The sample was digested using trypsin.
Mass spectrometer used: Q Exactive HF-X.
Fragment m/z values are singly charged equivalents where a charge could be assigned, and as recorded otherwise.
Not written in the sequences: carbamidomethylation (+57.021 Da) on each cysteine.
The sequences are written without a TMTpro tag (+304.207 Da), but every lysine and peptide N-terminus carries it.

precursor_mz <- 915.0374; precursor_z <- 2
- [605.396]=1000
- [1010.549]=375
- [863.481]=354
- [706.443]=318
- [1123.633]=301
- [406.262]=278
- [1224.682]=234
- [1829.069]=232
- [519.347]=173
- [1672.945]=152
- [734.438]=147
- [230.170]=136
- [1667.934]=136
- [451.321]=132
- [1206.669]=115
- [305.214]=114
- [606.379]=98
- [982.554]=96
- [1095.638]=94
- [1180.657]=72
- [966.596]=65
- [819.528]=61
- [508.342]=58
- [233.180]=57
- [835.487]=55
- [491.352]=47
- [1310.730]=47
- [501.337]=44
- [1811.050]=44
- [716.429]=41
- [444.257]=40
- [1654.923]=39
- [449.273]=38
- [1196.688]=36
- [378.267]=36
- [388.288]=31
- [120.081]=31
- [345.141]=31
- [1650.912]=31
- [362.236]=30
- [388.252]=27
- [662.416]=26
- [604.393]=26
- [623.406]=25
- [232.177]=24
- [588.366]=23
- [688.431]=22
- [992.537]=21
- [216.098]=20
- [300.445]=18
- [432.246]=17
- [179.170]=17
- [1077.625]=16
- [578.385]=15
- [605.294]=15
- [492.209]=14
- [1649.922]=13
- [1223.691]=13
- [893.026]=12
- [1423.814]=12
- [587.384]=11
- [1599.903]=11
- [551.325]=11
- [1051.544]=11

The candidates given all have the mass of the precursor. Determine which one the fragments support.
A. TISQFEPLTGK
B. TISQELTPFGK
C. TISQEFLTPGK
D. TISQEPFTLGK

C. Looking at matched b and y ions, we get 12 for A, 13 for B, 18 for C and 12 for D.

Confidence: very high
Identified fragments:
- F immonium, 120.081
- internal-SQ, 216.098
- whole tag, 305.214
- internal-SQE, 345.141
- a1, 378.267
- b1, 406.262
- y1, 451.321
- a2, 491.352
- internal-SQEF, 492.209
- b2-H2O, 501.337
- y2, 508.342
- b2, 519.347
- a3, 578.385
- y3-H2O, 587.384
- b3-H2O, 588.366
- y3, 605.396
- b3, 606.379
- y4-H2O, 688.431
- y4, 706.443
- b4-H2O, 716.429
- b4, 734.438
- y5, 819.528
- a5, 835.487
- b5, 863.481
- y6, 966.596
- a6, 982.554
- b6-H2O, 992.537
- b6, 1010.549
- y7-H2O, 1077.625
- y7, 1095.638
- b7, 1123.633
- a8, 1196.688
- b8-H2O, 1206.669
- y8, 1223.691
- b8, 1224.682
- y9, 1310.730
- y10, 1423.814
- p, 1829.069